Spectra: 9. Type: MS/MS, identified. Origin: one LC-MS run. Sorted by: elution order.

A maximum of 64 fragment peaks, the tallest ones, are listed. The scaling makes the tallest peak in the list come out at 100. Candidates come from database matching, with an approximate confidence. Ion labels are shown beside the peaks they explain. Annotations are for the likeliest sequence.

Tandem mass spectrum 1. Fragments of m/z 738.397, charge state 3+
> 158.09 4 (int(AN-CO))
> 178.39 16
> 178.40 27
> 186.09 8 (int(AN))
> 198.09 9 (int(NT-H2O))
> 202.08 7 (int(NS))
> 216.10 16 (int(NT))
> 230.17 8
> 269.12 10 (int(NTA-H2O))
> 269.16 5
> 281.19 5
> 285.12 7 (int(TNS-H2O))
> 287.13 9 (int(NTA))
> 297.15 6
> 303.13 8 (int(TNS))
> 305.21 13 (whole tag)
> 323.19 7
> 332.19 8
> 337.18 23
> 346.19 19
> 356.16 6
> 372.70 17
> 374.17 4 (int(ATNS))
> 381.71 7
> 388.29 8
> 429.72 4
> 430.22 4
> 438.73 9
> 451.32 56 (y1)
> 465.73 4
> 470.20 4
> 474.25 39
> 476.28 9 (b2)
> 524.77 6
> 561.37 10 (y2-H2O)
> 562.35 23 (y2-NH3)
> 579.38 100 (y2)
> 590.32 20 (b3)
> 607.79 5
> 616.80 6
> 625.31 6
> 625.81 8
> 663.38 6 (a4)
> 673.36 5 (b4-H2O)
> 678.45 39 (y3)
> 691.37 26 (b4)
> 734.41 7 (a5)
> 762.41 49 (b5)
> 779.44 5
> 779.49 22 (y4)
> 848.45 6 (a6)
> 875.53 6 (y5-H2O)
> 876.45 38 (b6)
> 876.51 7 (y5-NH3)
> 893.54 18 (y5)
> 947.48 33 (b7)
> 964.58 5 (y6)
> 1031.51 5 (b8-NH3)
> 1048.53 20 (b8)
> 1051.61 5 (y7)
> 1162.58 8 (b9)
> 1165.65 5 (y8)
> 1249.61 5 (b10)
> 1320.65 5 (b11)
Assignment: (tmtpro)-GNNTANATNSANTVQK(tmtpro) (very strong)

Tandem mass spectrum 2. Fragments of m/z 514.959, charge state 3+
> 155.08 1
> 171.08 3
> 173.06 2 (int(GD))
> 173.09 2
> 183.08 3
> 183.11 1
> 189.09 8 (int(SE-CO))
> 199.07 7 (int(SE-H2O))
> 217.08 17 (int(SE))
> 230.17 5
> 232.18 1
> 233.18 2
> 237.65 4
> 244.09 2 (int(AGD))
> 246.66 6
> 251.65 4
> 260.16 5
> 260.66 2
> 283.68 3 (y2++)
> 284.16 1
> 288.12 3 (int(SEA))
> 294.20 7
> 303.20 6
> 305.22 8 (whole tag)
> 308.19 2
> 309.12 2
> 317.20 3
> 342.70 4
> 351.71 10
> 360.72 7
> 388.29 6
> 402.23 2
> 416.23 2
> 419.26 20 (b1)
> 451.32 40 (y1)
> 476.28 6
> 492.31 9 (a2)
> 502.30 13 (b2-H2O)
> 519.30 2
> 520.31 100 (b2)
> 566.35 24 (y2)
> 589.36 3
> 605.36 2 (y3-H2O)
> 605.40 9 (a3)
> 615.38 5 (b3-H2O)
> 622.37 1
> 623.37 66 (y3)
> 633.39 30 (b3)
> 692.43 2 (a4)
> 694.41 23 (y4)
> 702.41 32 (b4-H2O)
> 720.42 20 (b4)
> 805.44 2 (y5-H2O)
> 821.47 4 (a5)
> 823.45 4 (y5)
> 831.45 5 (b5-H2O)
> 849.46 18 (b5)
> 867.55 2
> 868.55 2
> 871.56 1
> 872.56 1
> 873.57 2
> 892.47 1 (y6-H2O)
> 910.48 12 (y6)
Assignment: (tmtpro)-NTISEAGDK(tmtpro) (very strong)

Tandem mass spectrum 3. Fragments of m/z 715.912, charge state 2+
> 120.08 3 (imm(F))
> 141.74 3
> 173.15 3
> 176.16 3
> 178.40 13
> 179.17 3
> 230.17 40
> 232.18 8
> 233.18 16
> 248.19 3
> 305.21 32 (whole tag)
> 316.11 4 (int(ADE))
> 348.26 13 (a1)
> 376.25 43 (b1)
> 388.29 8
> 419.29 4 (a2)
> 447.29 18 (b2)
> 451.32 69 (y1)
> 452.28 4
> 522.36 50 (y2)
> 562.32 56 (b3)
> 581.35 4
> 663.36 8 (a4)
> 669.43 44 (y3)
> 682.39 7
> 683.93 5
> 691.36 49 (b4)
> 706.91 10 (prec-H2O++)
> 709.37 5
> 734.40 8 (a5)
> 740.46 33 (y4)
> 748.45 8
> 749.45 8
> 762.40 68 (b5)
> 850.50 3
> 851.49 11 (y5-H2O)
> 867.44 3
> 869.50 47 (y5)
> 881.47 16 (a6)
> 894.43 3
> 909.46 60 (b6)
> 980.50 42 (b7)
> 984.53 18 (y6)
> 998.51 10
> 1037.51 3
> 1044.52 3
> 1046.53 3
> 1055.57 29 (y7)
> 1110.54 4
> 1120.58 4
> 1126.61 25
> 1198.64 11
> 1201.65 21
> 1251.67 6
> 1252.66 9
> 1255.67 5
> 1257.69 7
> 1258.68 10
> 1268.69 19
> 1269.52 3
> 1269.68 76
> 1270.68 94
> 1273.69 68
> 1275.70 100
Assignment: (tmtpro)-AADEAFAK(tmtpro) (very strong)

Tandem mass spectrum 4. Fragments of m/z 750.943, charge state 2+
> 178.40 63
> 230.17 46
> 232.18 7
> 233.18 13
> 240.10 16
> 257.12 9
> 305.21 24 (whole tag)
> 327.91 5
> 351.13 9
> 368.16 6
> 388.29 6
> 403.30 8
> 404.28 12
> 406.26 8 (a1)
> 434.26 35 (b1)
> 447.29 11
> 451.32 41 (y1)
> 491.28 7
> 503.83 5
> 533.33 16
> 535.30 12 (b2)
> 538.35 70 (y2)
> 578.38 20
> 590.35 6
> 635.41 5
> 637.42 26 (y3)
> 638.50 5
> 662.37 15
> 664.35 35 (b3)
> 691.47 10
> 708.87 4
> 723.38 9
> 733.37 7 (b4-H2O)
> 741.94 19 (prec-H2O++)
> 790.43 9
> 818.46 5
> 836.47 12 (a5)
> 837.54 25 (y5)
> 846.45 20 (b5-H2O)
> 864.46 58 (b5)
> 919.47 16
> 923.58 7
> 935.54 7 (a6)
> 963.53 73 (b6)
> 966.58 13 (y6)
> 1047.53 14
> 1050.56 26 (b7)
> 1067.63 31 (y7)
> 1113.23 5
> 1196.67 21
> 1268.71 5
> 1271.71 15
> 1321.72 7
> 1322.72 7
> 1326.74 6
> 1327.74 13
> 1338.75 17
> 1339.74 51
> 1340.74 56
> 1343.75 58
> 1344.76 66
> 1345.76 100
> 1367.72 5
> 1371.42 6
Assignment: (tmtpro)-ETESLVSK(tmtpro) (very strong)

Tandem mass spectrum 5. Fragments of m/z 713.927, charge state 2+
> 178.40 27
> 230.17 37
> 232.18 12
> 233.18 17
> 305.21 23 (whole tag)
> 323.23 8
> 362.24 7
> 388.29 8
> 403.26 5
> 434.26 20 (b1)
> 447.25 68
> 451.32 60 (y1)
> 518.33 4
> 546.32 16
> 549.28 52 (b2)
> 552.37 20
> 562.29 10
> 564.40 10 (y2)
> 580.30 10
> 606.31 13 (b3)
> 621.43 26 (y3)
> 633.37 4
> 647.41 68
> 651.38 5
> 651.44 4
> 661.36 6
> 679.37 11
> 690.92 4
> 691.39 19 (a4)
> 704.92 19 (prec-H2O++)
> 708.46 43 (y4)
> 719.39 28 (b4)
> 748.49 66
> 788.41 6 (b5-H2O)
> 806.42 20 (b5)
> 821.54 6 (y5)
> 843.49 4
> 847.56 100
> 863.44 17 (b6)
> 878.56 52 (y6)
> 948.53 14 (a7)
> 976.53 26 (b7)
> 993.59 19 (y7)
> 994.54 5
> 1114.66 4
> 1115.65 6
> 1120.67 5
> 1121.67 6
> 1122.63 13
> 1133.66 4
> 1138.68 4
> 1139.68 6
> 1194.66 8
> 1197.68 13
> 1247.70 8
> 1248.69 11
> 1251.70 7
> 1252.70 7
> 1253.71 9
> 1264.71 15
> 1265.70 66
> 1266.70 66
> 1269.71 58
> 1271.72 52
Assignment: (tmtpro)-EDGISGLK(tmtpro) (very strong)

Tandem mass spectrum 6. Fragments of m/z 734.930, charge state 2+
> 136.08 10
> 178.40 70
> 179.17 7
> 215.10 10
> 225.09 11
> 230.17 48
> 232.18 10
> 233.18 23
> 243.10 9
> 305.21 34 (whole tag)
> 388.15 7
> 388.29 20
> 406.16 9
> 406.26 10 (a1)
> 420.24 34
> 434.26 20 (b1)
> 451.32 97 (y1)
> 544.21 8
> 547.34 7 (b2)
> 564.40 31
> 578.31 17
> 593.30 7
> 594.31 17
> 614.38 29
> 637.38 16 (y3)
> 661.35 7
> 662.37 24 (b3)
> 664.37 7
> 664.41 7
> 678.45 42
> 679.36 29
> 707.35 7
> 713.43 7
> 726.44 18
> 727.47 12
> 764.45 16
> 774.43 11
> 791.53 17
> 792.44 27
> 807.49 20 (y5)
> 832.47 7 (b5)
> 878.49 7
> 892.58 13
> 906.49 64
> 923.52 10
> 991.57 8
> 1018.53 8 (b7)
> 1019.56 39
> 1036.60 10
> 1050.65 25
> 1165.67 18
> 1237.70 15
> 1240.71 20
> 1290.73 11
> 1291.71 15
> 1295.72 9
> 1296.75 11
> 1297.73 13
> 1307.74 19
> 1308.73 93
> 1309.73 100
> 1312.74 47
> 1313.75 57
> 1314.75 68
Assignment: (tmtpro)-EIDGLGEK(tmtpro) (strong)

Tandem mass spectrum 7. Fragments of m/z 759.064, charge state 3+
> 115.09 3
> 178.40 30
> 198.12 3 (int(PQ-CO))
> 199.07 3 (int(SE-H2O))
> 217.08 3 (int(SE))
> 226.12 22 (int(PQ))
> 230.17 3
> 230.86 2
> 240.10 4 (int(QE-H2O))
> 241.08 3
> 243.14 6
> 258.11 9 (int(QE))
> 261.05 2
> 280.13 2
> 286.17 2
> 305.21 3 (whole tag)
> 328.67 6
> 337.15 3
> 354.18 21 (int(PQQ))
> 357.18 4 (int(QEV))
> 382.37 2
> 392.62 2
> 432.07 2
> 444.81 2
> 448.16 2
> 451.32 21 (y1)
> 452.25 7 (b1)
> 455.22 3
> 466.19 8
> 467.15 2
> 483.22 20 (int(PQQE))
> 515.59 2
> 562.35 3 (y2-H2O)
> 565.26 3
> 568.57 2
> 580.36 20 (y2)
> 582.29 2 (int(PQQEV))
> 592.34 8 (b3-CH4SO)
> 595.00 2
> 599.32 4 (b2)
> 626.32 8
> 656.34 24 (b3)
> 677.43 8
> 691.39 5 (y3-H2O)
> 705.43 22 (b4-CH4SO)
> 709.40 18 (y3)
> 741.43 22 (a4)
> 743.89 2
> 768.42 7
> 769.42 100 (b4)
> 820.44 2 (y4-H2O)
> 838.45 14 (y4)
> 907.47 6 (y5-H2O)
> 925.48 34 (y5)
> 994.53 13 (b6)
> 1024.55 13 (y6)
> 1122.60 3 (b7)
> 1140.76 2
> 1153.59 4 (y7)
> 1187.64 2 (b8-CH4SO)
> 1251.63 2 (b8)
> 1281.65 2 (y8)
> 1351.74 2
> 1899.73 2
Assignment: (tmtpro)-M(ox)FGLPQQEVSEEEK(tmtpro) (very strong)

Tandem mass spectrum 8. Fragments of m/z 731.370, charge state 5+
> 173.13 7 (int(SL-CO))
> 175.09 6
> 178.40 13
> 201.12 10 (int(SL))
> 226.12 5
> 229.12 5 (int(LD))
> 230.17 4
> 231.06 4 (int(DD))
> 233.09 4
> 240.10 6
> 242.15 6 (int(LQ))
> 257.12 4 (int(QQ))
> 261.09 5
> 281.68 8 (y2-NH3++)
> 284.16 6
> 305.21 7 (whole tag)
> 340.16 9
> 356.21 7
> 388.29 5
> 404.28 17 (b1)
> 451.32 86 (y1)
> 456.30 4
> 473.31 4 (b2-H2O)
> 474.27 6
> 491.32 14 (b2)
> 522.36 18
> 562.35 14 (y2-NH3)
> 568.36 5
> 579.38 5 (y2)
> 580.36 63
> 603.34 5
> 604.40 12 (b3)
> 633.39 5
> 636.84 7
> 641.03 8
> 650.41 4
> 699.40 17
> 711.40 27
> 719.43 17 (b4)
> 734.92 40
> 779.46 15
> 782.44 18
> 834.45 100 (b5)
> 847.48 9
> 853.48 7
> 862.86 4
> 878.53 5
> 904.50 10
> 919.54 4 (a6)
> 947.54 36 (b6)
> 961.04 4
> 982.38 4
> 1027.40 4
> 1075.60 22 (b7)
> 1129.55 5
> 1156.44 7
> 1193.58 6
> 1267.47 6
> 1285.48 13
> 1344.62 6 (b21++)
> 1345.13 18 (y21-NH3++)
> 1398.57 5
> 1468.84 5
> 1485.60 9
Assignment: (tmtpro)-VSLDDLQQSIEEDEDHVQSTDIAAMQK(tmtpro) (strong)

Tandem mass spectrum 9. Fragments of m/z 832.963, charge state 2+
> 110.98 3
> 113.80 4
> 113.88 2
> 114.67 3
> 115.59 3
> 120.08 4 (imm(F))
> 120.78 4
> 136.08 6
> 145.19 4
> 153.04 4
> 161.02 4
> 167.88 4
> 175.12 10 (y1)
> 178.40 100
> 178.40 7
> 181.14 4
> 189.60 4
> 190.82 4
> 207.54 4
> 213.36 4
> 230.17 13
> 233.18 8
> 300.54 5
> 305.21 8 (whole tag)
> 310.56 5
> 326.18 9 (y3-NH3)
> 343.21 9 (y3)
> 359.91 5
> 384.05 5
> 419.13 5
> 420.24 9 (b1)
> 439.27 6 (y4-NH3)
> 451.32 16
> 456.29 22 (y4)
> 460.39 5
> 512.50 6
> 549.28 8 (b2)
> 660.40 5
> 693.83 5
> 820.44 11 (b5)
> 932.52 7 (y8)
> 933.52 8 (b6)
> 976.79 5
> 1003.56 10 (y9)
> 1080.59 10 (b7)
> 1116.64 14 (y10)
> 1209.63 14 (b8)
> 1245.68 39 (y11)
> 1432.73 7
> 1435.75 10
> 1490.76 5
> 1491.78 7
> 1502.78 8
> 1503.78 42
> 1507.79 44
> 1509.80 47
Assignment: (tmtpro)-DELASIFELPAR (very strong)

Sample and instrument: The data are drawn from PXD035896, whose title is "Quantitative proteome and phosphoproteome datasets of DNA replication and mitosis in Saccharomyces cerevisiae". The specimen is from Saccharomyces cerevisiae. The study profiles proteome and phosphoproteome changes during S-phase progression and mitotic arrest in budding yeast. Triplicate cultures were synchronized in G1 with alpha factor and released into fresh medium (harvested at 30 and 40 min, early and late S-phase) or into nocodazole (harvested at 90 min, mitotic arrest). Samples were multiplexed with TMT isobaric tags. Recorded for this sample: strain: W303; material: cells; genotype: wild type; medium: YEPD (yeast extract, peptone, glucose); method: TMT isobaric labelling. Enzyme used for proteolysis: trypsin. Acquired with HCD fragmentation.